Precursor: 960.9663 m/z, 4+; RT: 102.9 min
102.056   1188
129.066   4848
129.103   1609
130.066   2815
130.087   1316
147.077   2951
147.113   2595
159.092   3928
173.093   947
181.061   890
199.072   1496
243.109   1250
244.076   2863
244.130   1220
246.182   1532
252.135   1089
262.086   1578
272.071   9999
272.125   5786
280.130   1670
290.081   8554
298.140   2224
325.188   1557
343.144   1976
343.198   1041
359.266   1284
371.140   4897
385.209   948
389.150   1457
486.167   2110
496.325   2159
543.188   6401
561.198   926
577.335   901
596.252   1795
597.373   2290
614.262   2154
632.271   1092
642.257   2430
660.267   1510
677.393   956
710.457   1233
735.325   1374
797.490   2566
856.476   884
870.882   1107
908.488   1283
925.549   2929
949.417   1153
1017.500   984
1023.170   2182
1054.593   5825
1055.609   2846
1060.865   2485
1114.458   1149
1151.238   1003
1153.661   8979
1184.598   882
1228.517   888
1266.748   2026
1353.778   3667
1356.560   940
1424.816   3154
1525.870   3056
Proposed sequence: EC(cam)VDGVLGGEDYNHNNINQWTASIVEQSLTHLVK at M+1 - high, 85%
PTMs: carbamidomethylation on C2
Theoretical neutral mass: 3838.8221 Da
Bonds covered: 20 of 33
Organism: Homo sapiens
Observed mass: 3839.836 Da (M+1 peak)
Residues whose order the peaks leave open: E1-C2, D4-G5, G8-Q19
Interpreted peaks: {"272.071": "b2-H2O", "1153.661": "y10", "290.081": "b2", "543.188": "b5-H2O", "1054.593": "y9", "272.125": "int. VDG", "371.140": "b3-H2O", "159.092": "imm. W", "1353.778": "y12", "1424.816": "y13", "1525.870": "y14", "925.549": "y8", "147.113": "y1", "797.490": "y7", "1060.865": "y28^3+", "642.257": "b6-H2O", "597.373": "y5", "1023.170": "y27^3+", "496.325": "y4", "486.167": "b4-H2O", "1266.748": "y11", "129.103": "y1-H2O", "262.086": "a2", "246.182": "y2", "660.267": "b6", "389.150": "b3", "130.087": "y1-NH3", "359.266": "y3", "243.109": "int. NQ", "710.457": "y6", "102.056": "a1", "632.271": "a6", "1151.238": "y31^3+", "677.393": "y12^2+", "385.209": "int. DGVL", "173.093": "int. TA", "561.198": "b5", "577.335": "y10^2+", "856.476": "y15^2+"}

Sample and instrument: Organism(s): Homo sapiens. Sample details: material: bladder tissue; method: LC-MS/MS, Q Exactive HF. The proteins had been digested by trypsin. Acquired with HCD fragmentation.